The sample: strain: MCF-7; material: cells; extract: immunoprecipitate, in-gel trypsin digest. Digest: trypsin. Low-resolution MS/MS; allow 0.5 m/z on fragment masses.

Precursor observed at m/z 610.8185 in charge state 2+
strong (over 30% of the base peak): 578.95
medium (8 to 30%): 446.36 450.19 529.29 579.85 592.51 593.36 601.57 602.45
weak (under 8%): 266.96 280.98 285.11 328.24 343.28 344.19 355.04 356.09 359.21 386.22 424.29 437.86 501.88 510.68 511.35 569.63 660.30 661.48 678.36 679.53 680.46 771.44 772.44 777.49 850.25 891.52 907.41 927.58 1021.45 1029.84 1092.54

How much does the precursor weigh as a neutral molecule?
1219.622 Da [(m/z − 1.00728) × 2].

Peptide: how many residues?
10 amino acid residues.

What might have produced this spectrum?
LSENVIDRM[Oxidation]K
Certainty: 99%
Also possible: -

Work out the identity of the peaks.
ion	m/z
y7++	446.36
y3	450.19
y8-H2O++	501.88
y8++	510.68
p-H2O++	601.57
y5	678.36
y5 isotope	679.53
b7	771.44
b7 isotope	772.44

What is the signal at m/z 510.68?
m/z 510.68 is y8++: the last 8 residues (ENVIDRMK), charge 2+.

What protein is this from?
MICOS complex subunit MIC19 (CHCHD3, Q9NX63), residues 28 to 37.